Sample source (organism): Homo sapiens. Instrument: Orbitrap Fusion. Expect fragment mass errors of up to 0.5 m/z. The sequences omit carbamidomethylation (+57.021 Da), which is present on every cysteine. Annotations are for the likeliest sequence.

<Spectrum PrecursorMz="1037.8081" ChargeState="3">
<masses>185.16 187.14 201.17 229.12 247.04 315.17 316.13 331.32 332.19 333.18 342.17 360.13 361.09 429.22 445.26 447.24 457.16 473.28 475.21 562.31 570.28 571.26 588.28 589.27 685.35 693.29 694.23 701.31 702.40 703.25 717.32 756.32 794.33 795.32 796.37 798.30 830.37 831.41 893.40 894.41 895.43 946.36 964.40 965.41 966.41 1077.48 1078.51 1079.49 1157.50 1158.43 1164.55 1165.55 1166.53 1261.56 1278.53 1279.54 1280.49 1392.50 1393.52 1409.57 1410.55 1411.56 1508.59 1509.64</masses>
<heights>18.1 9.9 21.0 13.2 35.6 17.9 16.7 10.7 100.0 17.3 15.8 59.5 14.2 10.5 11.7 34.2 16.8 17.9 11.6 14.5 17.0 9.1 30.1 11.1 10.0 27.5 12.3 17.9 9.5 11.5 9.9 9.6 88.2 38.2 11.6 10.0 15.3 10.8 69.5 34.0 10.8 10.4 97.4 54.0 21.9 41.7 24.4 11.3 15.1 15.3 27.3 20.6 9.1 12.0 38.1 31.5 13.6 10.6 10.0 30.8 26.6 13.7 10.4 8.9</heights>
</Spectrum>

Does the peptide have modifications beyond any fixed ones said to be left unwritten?
Yes, this peptide has a heavy SILAC label on R27.

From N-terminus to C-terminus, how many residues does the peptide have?
Number of residues: 27.

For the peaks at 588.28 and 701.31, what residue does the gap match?
It works out to 113.03, which fits leucine or isoleucine (L/I) (residue mass 113.08).

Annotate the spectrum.
185.16 = y1 +R[Label:13C(6)15N(4)], 332.19 = y2 +F, 447.24 = y3 +D, 562.31 = y4 +D, 693.29 = y5 +M, 794.33 = y6 +T, 893.40 = y7 +V, 964.40 = y8 +A, 1077.48 = y9 +L, 1164.55 = y10 +S, 1278.53 = y11 +N, 1409.57 = y12 +M, 1508.59 = y13 +V, 247.04 = b2 +MD, 360.13 = b3 +L, 473.28 = b4 +I, 588.28 = b5 +D, 701.31 = b6 +L, 830.37 = b7 +E, 315.17 = y2-NH3, 429.22 = y3-H2O, 946.36 = y8-H2O, 1261.56 = y11-NH3, 229.12 = b2-H2O, 342.17 = b3-H2O, 570.28 = b5-H2O, 1157.50 = b10-H2O, 445.26 = a4, 361.09 = b3 iso1, 589.27 = b5 iso1, 694.23 = y5 iso1, 702.40 = b6 iso1, 795.32 = y6 iso1, 894.41 = y7 iso1, 965.41 = y8 iso1, 1078.51 = y9 iso1, 1165.55 = y10 iso1, 1279.54 = y11 iso1, 1410.55 = y12 iso1, 1509.64 = y13 iso1

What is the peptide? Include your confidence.
1) MDLIDLEDETIDAEVMNSLAVTMDDFR[Label:13C(6)15N(4)] 99%

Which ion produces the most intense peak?
The peak at m/z 332.19 is assigned to y2, which represents the last 2 residues (FR), charge 1+.

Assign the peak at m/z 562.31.
The m/z 562.31 peak is y4, meaning the last 4 residues (DDFR), charge 1+.